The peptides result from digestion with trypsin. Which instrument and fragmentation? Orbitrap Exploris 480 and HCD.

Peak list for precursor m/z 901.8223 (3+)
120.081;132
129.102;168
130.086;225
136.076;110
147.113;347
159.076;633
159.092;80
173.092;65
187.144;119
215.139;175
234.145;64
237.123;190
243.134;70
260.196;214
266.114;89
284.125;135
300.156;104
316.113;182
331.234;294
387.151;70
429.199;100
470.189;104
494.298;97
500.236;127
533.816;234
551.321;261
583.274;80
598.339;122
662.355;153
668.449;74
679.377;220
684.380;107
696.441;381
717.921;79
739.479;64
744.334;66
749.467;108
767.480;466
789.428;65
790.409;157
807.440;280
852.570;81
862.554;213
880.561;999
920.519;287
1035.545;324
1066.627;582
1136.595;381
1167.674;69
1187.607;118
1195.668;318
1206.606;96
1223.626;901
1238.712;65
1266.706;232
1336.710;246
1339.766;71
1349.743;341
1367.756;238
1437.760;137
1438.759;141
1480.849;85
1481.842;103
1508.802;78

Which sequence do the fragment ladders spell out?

The neutral mass is 2702.445 Da for the 3+ precursor at m/z 901.8223.

With water plus a proton (19.018) as the starting point, the y ladder from the C-terminus reads:
y1 147.113: +128.095 = K
y2 260.196: +113.083 = L/I
y3 331.234: +71.038 = A
y4 494.298: +163.064 = Y
y5 551.321: +57.023 = G
y6 679.377: +128.056 = Q
y7 807.440: +128.063 = Q
y8 920.519: +113.079 = L/I
y9 1035.545: +115.026 = D
y10 1136.595: +101.050 = T
y11 1223.626: +87.031 = S
y12 1336.710: +113.084 = L/I
y13 1437.760: +101.050 = T
y14 1508.802: +71.042 = A
Last y ion to MH+: 1194.65 = a gap (residues unknown)

b series, N-terminal end first, starting from the mass of a proton (1.007):
b2 243.134: +242.127 = a gap that could be E + L/I, or K + N
b? 696.441: +453.307 = a gap (residues unknown)
b? 767.480: +71.039 = A
b? 880.561: +113.081 = L/I
b? 1066.627: +186.066 = E(+57.02)
b? 1195.668: +129.041 = E
b? 1266.706: +71.038 = A
b? 1367.756: +101.050 = T
b? 1480.849: +113.093 = L/I

Putting the steps together: <gap 242.127><gap 453.307>ALE(+57.02)EATLSTDLQQGYALK. This is not a full sequence. Leu and Ile weigh the same, so both are written L.

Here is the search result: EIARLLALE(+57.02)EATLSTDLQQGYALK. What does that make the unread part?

242.127: EI, 242.127 by calculation
453.307: ARLL, 453.306 by calculation
Total: 2702.449 Da calculated, 2702.445 Da from the precursor.

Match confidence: 90%
Explained peaks: 147.113 y1 +K, 260.196 y2 +L, 331.234 y3 +A, 494.298 y4 +Y, 551.321 y5 +G, 679.377 y6 +Q, 807.440 y7 +Q, 920.519 y8 +L, 1035.545 y9 +D, 1136.595 y10 +T, 1223.626 y11 +S, 1336.710 y12 +L, 1437.760 y13 +T, 1508.802 y14 +A, 243.134 b2 +EI, 696.441 b6, 767.480 b7 +A, 880.561 b8 +L, 1066.627 b9 +E(+57.02), 533.816 b9^2, 1195.668 b10 +E, 598.339 b10^2, 1266.706 b11 +A, 1367.756 b12 +T, 684.380 b12^2, 1480.849 b13 +L, 129.102 y1-H2O, 130.086 y1-NH3, 662.355 y6-NH3, 790.409 y7-NH3, 1206.606 y11-NH3, 749.467 b7-H2O, 862.554 b8-H2O, 1349.743 b12-H2O, 215.139 a2, 668.449 a6, 739.479 a7, 852.570 a8, 1167.674 a10, 1238.712 a11, 1339.766 a12, 173.092 internal AT, 300.156 internal LE(+57.02), 316.113 internal E(+57.02)E, 387.151 internal E(+57.02)EA, 429.199 internal LE(+57.02)E, 500.236 internal ALE(+57.02)E, 136.076 imm Y, 1438.759 y13 iso1, 1481.842 b13 iso1